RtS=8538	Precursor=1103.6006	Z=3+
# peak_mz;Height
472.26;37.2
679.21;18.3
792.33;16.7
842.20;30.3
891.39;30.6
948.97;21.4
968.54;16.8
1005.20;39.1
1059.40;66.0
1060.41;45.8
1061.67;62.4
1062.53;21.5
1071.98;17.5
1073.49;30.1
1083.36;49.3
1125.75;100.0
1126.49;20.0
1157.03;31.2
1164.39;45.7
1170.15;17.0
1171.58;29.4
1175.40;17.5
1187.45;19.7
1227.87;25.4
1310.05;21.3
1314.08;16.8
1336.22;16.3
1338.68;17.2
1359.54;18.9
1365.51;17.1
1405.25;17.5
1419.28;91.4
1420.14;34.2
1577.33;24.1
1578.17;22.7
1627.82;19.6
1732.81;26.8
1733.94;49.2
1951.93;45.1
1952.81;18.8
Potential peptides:
1. [TMT6plex]-EIPQAMTK[TMT6plex]PEVVNILQPQTTMNPDR, probability 0.90
Bond coverage: 10 of 24
Neutral mass: 3307.780 Da
Order taken from the database: E1-I2, P3-K8, P9-E10, P17-M21, N22-R25
Ion assignments: 472.26 (b2+), 679.21 (b4-H2O+ or b8++), 792.33 (b10++), 842.20 (b11++), 891.39 (b12++), 948.97 (b13++), 1005.20 (b14++), 1059.40 (y9+), 1060.41 (y9+ M+1), 1061.67 (b15++), 1125.75 (b16++), 1187.45 (y10+), 1405.25 (b21++), 1419.28 (y23++), 1951.93 (y17+), 1952.81 (y17+ M+1)

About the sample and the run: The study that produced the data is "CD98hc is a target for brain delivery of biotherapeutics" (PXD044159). The sample under study is from Homo sapiens. Digested with trypsin. Instrument = Orbitrap Fusion; fragmentation = CID. Expect fragment mass errors of up to 0.5 m/z.